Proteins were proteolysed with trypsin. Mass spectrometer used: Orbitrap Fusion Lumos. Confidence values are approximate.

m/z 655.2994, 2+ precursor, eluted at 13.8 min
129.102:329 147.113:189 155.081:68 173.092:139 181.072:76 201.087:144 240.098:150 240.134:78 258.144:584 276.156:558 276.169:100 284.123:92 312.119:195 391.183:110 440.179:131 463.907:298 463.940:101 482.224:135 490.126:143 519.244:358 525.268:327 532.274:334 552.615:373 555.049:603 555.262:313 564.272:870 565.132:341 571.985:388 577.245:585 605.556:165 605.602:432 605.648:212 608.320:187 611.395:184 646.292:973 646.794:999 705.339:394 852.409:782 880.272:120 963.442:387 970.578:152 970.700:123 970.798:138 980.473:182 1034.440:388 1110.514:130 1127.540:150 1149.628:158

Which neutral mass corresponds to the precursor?
The value is 1308.584 Da, the product of (m/z − 1.00728) and 2.

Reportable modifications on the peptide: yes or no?
Modifications to report: none.

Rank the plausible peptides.
EAEQFKGEDEK (99%)

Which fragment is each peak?
129.102 y1-H2O
147.113 y1
173.092 a2
201.087 b2
258.144 y2-H2O
276.156 y2
276.169 internal-FK
312.119 b3-H2O
391.183 y3
440.179 b4-H2O
482.224 y8-NH3^2+
555.262 y9^2+
577.245 y5
646.292 precursor-H2O^2+
646.794 precursor-H2O^2+ 13C
705.339 y6
852.409 y7
963.442 y8-NH3
980.473 y8
1034.440 b9

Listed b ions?
b2 and b9.

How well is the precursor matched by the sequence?
Calculated m/z 655.2990 implies an error of +0.7 ppm.

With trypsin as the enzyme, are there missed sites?
Yes: after K6 (1 in all).